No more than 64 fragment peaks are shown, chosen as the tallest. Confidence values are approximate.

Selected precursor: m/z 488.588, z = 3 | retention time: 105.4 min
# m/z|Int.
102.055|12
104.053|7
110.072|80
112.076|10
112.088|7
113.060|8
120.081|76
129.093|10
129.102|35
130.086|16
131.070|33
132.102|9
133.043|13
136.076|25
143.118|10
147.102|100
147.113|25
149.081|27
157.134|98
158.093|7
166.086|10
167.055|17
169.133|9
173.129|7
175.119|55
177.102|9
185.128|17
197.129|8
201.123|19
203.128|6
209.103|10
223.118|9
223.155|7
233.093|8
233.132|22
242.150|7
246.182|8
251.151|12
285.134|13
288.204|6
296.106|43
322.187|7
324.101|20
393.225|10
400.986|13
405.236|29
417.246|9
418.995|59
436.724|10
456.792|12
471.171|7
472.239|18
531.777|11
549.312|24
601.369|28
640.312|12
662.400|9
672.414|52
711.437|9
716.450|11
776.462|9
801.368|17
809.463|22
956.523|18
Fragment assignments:
175.119 y(1) +R
417.246 y(3) +LE
601.369 y(5) +AL
672.414 y(6) +A
809.463 y(7) +H
405.236 y(7)++
956.523 y(8) +F
640.312 y(10)++ +C(cam)Y
185.128 b(2) +AL
158.093 y(1)-NH3
157.134 a(2)
393.225 internal HAAL
471.171 internal C(cam)YF
102.055 E immonium
110.072 H immonium
112.088 R-NH3 immonium
120.081 F immonium
133.043 C(cam) immonium
136.076 Y immonium
Putative peptide: ALC(cam)YFHAALLER
Confidence in the match: 99%
Modified residues: carbamidomethylation on C3 | Calculated monoisotopic mass: 1462.7391 Da | Intensity explained: 44% | Backbone bonds with an ion: 7 of 11 | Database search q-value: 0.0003 | Measured neutral mass: 1462.742 Da | Cleavage: one end was not made by the enzyme

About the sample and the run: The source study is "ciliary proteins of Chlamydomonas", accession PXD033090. The sample was prepared from Chlamydomonas reinhardtii. The study asks how different transition zone proteins control the protein composition of cilia in Chlamydomonas reinhardtii. Cilia were isolated from wild type and three transition zone mutants (tctn1, cep290, nphp4) and profiled by label-free proteomics. Recorded for this sample: strain: 21gr (CC-1690, mt+); genotype: wild type; material: cilia. Protease used: trypsin. Acquired on Q Exactive HF with HCD.